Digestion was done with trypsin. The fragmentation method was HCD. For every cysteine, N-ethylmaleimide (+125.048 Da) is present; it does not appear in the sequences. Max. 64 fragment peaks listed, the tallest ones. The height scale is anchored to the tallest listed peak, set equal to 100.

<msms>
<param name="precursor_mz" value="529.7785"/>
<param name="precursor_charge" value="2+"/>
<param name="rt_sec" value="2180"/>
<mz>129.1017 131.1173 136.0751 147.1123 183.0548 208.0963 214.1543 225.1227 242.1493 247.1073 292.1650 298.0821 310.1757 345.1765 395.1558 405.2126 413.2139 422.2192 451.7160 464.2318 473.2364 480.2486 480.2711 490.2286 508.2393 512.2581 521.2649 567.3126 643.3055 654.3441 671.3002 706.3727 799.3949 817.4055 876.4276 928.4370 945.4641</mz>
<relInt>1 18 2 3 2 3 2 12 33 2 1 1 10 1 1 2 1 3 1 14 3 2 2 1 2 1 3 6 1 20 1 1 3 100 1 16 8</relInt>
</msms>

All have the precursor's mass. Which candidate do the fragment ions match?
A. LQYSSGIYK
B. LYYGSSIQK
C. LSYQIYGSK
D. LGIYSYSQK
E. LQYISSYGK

It's A: LQYSSGIYK. Number of matched b and y ions: 9 for A, 5 for B, 4 for C, 3 for D and 7 for E.

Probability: 99%
Identified fragments: y1 at 147.1123, y2 at 310.1757, y5 at 567.3126, y6 at 654.3441, y7 at 817.4055, y8 at 945.4641, y8 2+ at 473.2364, b2 at 242.1493, b3 at 405.2126, y1-H2O at 129.1017, y2-H2O at 292.1650, y7-H2O at 799.3949, y8-NH3 at 928.4370, y8-H2O 2+ at 464.2318, b2-NH3 at 225.1227, a2 at 214.1543, parent-NH3 2+ at 521.2649, int. SSGI at 345.1765, int. YSSG at 395.1558, Y immonium at 136.0751